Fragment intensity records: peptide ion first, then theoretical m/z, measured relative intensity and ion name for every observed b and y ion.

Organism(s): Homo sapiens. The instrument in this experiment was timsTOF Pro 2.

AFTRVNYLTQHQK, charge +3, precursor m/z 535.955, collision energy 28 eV
412.2303	78	y3
426.7218	87	b7^2+
483.2638	89	b8^2+
533.7877	94	b9^2+
540.2889	37	y4
575.3300	35	b5
641.3365	61	y5
666.3464	98	b11^2+
689.3729	82	b6
694.3757	100	y11^2+
730.3757	75	b12^2+
754.4206	42	y6
767.9099	84	y12^2+
852.4363	29	b7
917.4839	33	y7
1066.5680	67	b9

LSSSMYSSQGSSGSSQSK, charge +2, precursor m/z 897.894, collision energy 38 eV
234.1448	61	y2
375.1874	68	b4
449.2354	32	y4
506.2279	33	b5
593.2889	38	y6
669.2913	66	b6
680.3210	47	y7
756.3232	27	b7
767.3530	38	y8
824.3745	46	y9
843.3553	36	b8
952.4330	24	y10
971.4139	28	b9
1039.4651	28	y11
1115.4674	64	b11
1126.4971	35	y12
1289.5604	100	y13
1346.5529	32	b14
1648.6755	5	b17

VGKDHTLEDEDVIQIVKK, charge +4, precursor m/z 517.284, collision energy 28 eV
275.2078	19	y2
319.6665	11	b6^2+
364.7551	14	y6^2+
374.2762	17	y3
400.2191	7	b4
414.2893	25	y7^2+
440.7298	18	b8^2+
487.3603	30	y4
498.2433	31	b9^2+
536.3240	14	y9^2+
537.2780	10	b5
562.7646	19	b10^2+
593.8375	12	y10^2+
615.4188	37	y5
620.2780	100	b11^2+
638.3256	10	b6
658.3588	15	y11^2+
669.8123	11	b12^2+
726.3542	5	b13^2+
728.5029	30	y6
751.4097	9	b7
765.4247	6	y13^2+
790.3835	11	b14^2+
827.5713	10	y7
880.4523	8	b8
942.5983	11	y8
1071.6409	9	y9
1124.5219	8	b10
1186.6677	7	y10
1239.5488	13	b11
1315.7103	5	y11
1338.6172	2	b12

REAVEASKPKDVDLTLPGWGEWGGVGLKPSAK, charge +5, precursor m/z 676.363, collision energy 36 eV
286.1510	55	b2
293.1532	93	b5^2+
350.7213	67	y7^2+
400.2554	66	y8^2+
402.2347	99	y4
456.2565	68	b4
530.3297	77	y5
548.8091	16	b10^2+
550.3166	46	y11^2+
585.2991	59	b5
606.3226	63	b11^2+
643.3486	68	y13^2+
643.4138	16	y6
655.8568	67	b12^2+
656.3362	34	b6
700.4352	38	y7
713.3702	78	b13^2+
736.3882	54	y14^2+
743.3682	56	b7
764.8990	63	y15^2+
769.9123	53	b14^2+
799.5036	31	y8
813.4254	100	y16^2+
820.4361	52	b15^2+
856.5251	73	y9
869.9674	53	y17^2+
871.4632	38	b8
876.9781	92	b16^2+
913.5466	53	y10
954.0153	63	b18^2+
1096.6110	34	b10
1099.6259	37	y11
1228.6685	31	y12
1285.6899	72	y13
1310.7063	23	b12

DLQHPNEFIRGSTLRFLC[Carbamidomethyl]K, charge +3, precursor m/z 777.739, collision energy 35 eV
229.1183	67	b2
357.1768	58	b3
494.2358	39	b4
625.8174	62	b10^2+
723.3970	71	y5
870.9644	100	y14^2+
919.4907	99	y15^2+
981.4424	58	b8
988.0201	92	y16^2+
1081.5823	31	y9
1093.0522	42	b18^2+
1108.5914	52	y18^2+

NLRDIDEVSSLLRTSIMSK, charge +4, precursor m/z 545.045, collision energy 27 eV
234.1448	15	y2
250.1348	24	b4^2+
364.1903	6	b6^2+
365.1853	8	y3
384.2354	21	b3
428.7116	17	b7^2+
468.2708	17	y8^2+
478.2694	20	y4
499.2623	24	b4
521.7618	19	b9^2+
524.8128	25	y9^2+
565.3014	12	y5
568.3288	32	y10^2+
611.8448	100	y11^2+
612.3464	59	b5
661.3790	24	y12^2+
725.9003	22	y13^2+
727.3734	26	b6
783.4138	15	y14^2+
822.4502	5	y7
856.4159	40	b7
935.5342	6	y8
955.4843	11	b8
1042.5164	7	b9
1129.5483	3	b10
1242.6324	7	b11

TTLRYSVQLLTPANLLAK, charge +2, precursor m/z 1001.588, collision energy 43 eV
726.4509	49	y7
821.4516	51	b7
827.4985	29	y8
940.5826	95	y9
949.5101	43	b8
1062.5942	53	b9
1175.6783	32	b10
1276.7260	100	b11
1444.8158	66	b13

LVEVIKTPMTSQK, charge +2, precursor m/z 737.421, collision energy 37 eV
213.1598	19	b2
275.1714	14	y2
342.2024	100	b3
362.2034	25	y3
441.2708	41	b4
463.2511	40	y4
554.3548	13	b5
594.2916	21	y5
682.4498	4	b6
691.3444	19	y6
783.4975	11	b7
792.3920	50	y7
880.5502	16	b8
920.4870	14	y8
1011.5907	14	b9
1033.5710	34	y9
1112.6384	23	b10
1132.6394	12	y10
1199.6704	18	b11
1261.6820	15	y11
1327.7290	24	b12

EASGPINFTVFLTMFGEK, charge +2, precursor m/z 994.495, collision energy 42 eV
333.1768	94	y3
345.1405	31	b4
480.2453	26	y4
555.2773	33	b6
611.2858	33	y5
669.3203	55	b7
712.3334	43	y6
816.3887	26	b8
825.4175	39	y7
917.4363	34	b9
972.4859	100	y8
1016.5048	43	b10
1071.5543	33	y9
1172.6021	44	y10
1319.6704	76	y11
1433.7134	26	y12
1508.7454	42	b14

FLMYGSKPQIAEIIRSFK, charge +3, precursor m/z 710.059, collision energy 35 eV
261.1598	57	b2
392.2002	61	b3
537.3143	60	y4
618.8259	69	b11^2+
650.3984	54	y5
651.3824	40	y11^2+
715.4299	71	y12^2+
758.9459	59	y13^2+
763.4825	59	y6
787.4567	64	y14^2+
827.4120	16	b7
868.9883	57	y15^2+
892.5251	36	y7
934.5085	100	y16^2+
963.5622	18	y8
991.0506	66	y17^2+
1076.6462	44	y9
1204.7048	39	y10
1236.6445	23	b11